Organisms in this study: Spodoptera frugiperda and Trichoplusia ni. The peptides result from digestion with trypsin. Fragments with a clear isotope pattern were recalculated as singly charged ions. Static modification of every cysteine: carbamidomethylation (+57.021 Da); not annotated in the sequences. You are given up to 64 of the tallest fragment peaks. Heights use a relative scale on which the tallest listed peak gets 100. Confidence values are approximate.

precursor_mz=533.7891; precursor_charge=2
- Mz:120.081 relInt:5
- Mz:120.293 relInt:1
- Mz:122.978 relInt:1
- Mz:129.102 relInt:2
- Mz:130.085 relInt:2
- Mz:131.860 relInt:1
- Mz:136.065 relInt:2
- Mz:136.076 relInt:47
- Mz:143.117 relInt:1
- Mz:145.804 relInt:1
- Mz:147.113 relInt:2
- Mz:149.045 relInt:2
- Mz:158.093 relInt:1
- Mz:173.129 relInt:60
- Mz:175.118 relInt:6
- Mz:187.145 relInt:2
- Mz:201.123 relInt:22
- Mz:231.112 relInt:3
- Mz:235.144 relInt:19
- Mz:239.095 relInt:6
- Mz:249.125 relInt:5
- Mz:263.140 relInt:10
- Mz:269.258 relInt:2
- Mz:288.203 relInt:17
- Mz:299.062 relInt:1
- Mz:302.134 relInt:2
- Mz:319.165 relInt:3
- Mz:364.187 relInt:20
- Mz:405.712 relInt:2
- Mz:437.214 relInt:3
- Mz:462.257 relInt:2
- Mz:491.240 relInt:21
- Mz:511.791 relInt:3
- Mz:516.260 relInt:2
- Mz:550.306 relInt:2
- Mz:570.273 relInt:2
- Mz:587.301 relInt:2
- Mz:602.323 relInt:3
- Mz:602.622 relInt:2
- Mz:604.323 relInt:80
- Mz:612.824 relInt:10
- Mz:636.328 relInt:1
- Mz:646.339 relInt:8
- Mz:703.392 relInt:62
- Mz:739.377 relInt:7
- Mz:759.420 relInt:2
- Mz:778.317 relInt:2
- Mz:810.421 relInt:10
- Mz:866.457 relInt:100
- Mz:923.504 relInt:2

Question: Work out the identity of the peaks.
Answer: Y immonium at 136.08; y1-NH3 at 158.09; a2 at 173.13; y1 at 175.12; b2 at 201.12; YV-CO internal at 235.14; YV internal at 263.14; b3 at 364.19; y4 at 491.24; y5-NH3 at 587.30; y5 at 604.32; y6 at 703.39; y7 at 866.46

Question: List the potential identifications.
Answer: SLYVLNMAR
ID confidence: 99%
Other possibilities: none

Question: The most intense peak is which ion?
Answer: That peak, m/z 866.457, is y7: the last 7 residues (YVLNMAR), charge 1+.